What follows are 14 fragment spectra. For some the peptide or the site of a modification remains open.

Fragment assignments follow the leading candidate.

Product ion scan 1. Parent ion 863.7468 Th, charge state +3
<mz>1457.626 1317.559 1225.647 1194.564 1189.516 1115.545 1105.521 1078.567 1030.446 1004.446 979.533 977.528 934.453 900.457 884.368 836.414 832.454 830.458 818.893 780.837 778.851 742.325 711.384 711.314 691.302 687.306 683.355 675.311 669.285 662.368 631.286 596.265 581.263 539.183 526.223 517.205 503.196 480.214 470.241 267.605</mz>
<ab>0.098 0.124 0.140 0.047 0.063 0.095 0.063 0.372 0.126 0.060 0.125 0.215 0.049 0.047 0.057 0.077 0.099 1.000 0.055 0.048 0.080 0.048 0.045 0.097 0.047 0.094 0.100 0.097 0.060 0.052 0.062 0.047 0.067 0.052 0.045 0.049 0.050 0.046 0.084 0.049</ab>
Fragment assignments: y6+ = 662.368, b7+ = 675.311, b11-H2O+ = 1030.446, b14-H2O+ = 1317.559
Shortlist:
1. NAFGDGLSQSAEGTFTFPVDVTTVK isolated at M+1 | 0.55

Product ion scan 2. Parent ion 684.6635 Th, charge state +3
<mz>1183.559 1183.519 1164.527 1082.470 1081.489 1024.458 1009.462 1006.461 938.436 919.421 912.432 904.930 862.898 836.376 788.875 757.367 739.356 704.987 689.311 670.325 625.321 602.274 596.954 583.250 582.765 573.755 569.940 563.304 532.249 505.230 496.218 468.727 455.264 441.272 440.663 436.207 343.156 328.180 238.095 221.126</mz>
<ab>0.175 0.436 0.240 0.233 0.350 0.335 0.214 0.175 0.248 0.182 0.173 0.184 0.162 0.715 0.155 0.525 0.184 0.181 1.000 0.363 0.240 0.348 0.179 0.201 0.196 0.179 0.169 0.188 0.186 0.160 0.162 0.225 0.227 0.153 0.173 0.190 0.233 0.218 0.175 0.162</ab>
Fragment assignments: y4+ = 602.274, y5+ +S = 689.311, y6+ +F = 836.376, y8+ +ST = 1024.458, y9+ +G = 1081.489, y15++ = 862.898, y16++ +V = 912.432, b3+ +IDV = 328.180, b4+ +L = 441.272, b7+ +NN(deam)S = 757.367, y7-H2O+ = 919.421, y10-H2O+ = 1164.527, y10-H2O++ = 582.765, y10-NH3++ = 583.250, b7-H2O+ = 739.356, int LNN(deam) = 343.156
Shortlist:
1. IDVLNN(deam)SLTGSTFSYEYK | 0.55
2. IDVLN(deam)NSLTGSTFSYEYK | 0.40
The fragments leave the site open.

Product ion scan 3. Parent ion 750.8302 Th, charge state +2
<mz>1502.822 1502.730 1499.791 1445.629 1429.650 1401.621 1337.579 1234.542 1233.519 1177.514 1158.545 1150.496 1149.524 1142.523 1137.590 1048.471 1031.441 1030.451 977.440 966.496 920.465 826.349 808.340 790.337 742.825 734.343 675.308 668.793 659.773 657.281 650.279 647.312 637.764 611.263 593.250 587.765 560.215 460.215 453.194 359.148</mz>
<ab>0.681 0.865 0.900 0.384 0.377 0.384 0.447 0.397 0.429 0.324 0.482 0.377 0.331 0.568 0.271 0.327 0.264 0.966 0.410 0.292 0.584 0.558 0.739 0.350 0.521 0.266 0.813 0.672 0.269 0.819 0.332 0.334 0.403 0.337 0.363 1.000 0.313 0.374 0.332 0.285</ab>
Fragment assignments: y4+ = 453.194, y6+ +SA = 611.263, y8+ +SQ = 826.349, b7+ = 675.308, b10+ +SQS = 977.440, b11+ +A = 1048.471, b12+ +E = 1177.514, b13+ +G = 1234.542, y6-H2O+ = 593.250, y8-H2O+ = 808.340, y12-H2O+ = 1150.496, b11-H2O+ = 1030.451, b11-NH3+ = 1031.441, a7+ = 647.312, a12+ = 1149.524
Shortlist:
1. NAFGDGLSQSAEGTF | 0.90
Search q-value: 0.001

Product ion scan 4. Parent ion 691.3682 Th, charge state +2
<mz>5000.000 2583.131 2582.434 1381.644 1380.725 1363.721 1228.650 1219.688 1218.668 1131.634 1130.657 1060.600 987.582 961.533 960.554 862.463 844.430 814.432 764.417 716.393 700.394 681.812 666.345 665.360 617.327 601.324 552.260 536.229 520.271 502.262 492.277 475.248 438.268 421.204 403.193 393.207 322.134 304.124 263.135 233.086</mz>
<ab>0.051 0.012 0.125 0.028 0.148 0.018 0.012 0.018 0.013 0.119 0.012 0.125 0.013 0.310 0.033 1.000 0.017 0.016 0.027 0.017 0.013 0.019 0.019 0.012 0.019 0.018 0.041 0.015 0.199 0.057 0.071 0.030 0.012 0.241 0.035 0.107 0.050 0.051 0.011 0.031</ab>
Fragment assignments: y5+ = 666.345, y7+ +PV = 862.463, y8+ +V = 961.533, y9+ +V = 1060.600, y10+ +A = 1131.634, y11+ +S = 1218.668, b3+ +YSA = 322.134, b4+ +V = 421.204, b5+ +V = 520.271, b6+ +P = 617.327, b7+ +V = 716.393, y4-NH3+ = 536.229, y11-NH3++ = 601.324, b3-H2O+ = 304.124, b4-H2O+ = 403.193, b5-H2O+ = 502.262, a5+ = 492.277, int PVIQ = 438.268
Shortlist:
1. YSAVVPVIQYN(deam)K | 0.90
2. YSAVVPVIQ(deam)YNK | 0.10
The fragments leave the site open.

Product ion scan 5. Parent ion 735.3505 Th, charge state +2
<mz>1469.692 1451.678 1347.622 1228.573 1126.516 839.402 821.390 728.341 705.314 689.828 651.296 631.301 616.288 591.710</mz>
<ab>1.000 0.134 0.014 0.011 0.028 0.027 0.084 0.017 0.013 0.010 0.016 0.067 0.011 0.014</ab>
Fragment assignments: y6+ = 839.402, y9+ +TGE = 1126.516, b6+ = 631.301, y6-H2O+ = 821.390, parent+ = 1469.692
Shortlist:
1. NKTTGEW(ox)YEIGR | 0.35

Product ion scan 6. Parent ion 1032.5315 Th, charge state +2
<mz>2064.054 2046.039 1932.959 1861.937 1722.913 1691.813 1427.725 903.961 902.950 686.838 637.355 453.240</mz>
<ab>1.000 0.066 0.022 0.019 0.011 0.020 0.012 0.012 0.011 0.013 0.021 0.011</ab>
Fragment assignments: y13+ = 1427.725, b4+ = 453.240, b6+ +AI = 637.355, b15+ = 1691.813, b16++ +L = 902.950, b17+ +G = 1861.937, b18+ +A = 1932.959, parent+ = 2064.054
Shortlist:
1. THTIAINNANTFQHQLGAL | 0.90
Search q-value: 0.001

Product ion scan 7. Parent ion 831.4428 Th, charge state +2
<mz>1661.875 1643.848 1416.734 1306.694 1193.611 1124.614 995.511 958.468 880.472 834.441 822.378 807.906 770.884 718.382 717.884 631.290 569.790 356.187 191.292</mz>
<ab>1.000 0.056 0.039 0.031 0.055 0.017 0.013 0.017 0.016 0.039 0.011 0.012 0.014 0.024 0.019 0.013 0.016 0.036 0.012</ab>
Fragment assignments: y7+ = 880.472, y8+ +N(deam) = 995.511, y10+ +PT = 1193.611, y11+ +L = 1306.694, y12++ +Q = 717.884, b3+ +NIQ = 356.187, y12-H2O+ = 1416.734, parent+ = 1661.875, y12++ 13C = 718.382
Shortlist:
1. NIQLPTN(deam)TEKAYLR | 0.90
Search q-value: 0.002

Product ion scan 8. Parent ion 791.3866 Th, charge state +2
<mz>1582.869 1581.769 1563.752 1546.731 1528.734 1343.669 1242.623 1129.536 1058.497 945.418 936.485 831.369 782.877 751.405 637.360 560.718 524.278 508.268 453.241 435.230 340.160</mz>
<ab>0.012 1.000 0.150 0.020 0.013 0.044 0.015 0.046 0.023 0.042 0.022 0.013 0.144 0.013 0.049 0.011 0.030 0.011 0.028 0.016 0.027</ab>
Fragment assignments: y7+ = 831.369, y8+ +N = 945.418, y9+ +I = 1058.497, y10+ +A = 1129.536, y11+ +I = 1242.623, y12+ +T = 1343.669, b3+ +THT = 340.160, b4+ +I = 453.241, b5+ +A = 524.278, b6+ +I = 637.360, b7+ +N = 751.405, b9+ +NA = 936.485, b4-H2O+ = 435.230, parent-NH3++ = 782.877, parent+ = 1581.769
Shortlist:
1. THTIAINNANTFQH | 0.99
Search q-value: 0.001

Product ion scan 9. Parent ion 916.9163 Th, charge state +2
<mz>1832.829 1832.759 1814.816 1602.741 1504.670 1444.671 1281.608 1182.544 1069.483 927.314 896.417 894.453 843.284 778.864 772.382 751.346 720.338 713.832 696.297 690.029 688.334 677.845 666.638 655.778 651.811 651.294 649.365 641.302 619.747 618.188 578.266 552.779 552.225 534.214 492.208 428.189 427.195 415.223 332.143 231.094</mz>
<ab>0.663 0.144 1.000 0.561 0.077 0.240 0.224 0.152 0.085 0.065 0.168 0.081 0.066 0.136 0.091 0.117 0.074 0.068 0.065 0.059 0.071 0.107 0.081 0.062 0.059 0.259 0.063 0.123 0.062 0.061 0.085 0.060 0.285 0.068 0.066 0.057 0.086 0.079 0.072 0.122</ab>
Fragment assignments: y2+ +PD = 231.094, y3+ +T = 332.143, y5+ +YG = 552.225, y6+ +V = 651.294, b10+ = 1182.544, b11+ +V = 1281.608, b11++ = 641.302, b12+ +Y = 1444.671, b13++ +G = 751.346, b14+ +T = 1602.741, y5-H2O+ = 534.214, b12-H2O++ = 713.832, parent+ = 1832.829
Shortlist:
1. GREYSVDFDIVYGTPD | 0.85
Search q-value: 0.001

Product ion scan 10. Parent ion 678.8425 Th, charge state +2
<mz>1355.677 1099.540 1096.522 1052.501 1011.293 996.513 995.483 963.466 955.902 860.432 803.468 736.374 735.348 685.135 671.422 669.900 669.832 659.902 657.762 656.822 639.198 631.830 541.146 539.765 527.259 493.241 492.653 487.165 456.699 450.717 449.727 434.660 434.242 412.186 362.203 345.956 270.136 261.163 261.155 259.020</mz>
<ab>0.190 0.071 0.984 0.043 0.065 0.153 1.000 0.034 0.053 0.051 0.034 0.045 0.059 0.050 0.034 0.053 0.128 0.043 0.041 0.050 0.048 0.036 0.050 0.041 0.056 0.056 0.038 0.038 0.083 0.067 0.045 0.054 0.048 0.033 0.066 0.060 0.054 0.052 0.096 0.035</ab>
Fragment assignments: none
Shortlist: no peptide assigned

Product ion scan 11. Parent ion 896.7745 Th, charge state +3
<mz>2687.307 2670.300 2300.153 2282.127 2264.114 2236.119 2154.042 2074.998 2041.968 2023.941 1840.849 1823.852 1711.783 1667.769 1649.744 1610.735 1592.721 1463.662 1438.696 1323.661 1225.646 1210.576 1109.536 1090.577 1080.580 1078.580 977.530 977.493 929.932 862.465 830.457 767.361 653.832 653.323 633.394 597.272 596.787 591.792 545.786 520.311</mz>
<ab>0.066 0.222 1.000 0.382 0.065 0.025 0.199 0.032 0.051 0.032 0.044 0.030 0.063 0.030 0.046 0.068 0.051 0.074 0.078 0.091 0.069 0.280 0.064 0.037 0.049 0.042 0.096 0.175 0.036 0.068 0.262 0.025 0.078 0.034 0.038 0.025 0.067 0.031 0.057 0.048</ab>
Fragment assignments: y8+ = 830.457, y9+ +F = 977.530, y10+ +T = 1078.580, y11+ +F = 1225.646, b15+ = 1463.662, b16+ +F = 1610.735, b17+ +T = 1711.783, b18++ +F = 929.932, y21-NH3+ = 2154.042, b16-H2O+ = 1592.721, b18-H2O+ = 1840.849
Shortlist:
1. KNAFGDGLSQSAEGTFTFPADVTTVK | 0.60

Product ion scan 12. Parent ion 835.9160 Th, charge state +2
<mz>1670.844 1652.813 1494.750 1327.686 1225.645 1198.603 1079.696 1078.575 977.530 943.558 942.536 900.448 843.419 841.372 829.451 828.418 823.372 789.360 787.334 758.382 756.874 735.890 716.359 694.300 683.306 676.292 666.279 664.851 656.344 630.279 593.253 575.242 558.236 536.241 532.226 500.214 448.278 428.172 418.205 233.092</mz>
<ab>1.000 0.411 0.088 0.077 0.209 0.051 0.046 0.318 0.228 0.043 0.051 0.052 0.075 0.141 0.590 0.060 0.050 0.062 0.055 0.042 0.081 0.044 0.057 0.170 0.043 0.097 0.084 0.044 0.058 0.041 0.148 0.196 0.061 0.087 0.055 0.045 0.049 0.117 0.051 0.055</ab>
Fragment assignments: y4+ = 448.278, y9+ = 977.530, y10+ +T = 1078.575, y11+ +F = 1225.645, y14++ +EGT = 756.874, b6+ = 593.253, b7+ +T = 694.300, b8+ +F = 841.372, y14-H2O+ = 1494.750, b5-H2O+ = 428.172, b6-H2O+ = 575.242, b7-H2O+ = 676.292, b8-H2O+ = 823.372
Shortlist:
1. SAEGTFTFPADVTTVK | 0.90
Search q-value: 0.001

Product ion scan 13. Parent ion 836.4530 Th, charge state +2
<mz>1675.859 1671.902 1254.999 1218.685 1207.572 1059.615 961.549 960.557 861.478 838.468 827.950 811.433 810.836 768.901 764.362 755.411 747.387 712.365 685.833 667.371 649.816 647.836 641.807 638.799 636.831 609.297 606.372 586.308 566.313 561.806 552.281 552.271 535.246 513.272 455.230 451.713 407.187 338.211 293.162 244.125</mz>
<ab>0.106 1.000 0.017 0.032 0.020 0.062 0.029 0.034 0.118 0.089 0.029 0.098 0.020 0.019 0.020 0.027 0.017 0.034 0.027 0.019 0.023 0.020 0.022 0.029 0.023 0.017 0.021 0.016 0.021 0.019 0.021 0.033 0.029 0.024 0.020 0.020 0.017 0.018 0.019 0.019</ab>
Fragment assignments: y4+ = 552.281, y7+ +PVI = 861.478, y8+ +V = 960.557, y9+ +V = 1059.615, b3+ +YKY = 455.230, b6+ +SAV = 712.365, b7+ +V = 811.433, y2-NH3+ = 244.125, y3-NH3+ = 407.187, y4-NH3+ = 535.246, parent-NH3++ = 827.950, parent+ = 1671.902
Shortlist:
1. YKYSAVVPVIQYNK | 0.85
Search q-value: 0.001

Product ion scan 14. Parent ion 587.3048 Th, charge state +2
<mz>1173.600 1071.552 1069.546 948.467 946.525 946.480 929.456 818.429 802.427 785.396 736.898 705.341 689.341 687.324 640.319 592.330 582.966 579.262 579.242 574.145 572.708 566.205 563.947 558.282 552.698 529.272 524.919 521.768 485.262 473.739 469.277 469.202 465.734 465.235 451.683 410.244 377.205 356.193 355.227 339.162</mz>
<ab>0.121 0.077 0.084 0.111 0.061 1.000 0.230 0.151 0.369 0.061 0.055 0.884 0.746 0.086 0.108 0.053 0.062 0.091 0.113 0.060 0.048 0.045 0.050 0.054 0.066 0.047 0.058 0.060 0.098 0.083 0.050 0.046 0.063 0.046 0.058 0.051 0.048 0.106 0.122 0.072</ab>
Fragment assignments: y3+ +TEK = 377.205, y6+ +P(ox)TN = 705.341, y7+ +L = 818.429, y8+ +Q = 946.480, y8++ = 473.739, b3+ +NIQ = 356.193, b4+ +L = 469.277, y6-H2O+ = 687.324, y8-NH3+ = 929.456, y8-NH3++ = 465.235, y9-NH3++ = 521.768, b3-NH3+ = 339.162
Shortlist:
1. NIQLP(ox)TNTEK | 0.40

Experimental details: Proteolysis: trypsin. These are CID spectra acquired on timsTOF Pro.